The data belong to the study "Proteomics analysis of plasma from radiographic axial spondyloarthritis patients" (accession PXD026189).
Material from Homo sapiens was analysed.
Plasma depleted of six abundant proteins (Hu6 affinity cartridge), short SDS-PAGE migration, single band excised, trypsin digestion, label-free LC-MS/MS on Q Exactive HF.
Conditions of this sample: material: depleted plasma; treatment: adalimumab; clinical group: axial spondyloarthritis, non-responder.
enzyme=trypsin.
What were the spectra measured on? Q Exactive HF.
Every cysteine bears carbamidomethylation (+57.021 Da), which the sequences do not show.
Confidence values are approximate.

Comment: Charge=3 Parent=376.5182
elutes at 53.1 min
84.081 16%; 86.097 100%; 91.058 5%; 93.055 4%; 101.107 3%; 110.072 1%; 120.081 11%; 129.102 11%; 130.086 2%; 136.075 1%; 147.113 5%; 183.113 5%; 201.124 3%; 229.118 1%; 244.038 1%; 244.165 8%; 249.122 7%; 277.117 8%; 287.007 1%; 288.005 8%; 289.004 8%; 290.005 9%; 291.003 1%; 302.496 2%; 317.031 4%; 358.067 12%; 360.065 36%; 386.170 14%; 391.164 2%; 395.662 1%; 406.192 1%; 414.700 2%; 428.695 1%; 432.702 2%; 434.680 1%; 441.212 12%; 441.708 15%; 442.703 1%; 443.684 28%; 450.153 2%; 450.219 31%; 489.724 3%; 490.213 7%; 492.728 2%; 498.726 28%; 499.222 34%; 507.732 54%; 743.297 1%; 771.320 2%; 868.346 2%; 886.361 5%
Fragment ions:
84.081,immonium K-NH3
86.097,immonium L/I
101.107,immonium K
129.102,y1-H2O
130.086,y1-NH3
136.075,immonium Y
147.113,y1
386.170,y6^2+
434.680,y7-H2O^2+
443.684,y7^2+
498.726,y8-H2O^2+
499.222,y8-NH3^2+
507.732,y8^2+
868.346,y7-H2O
886.361,y7
What it could be: {"LKDMNYSEK": "95%"}
Molecular formula: C48H78N12O17S; Explained intensity: 58%; Cleavages seen: 4 of 8; Taxon: Homo sapiens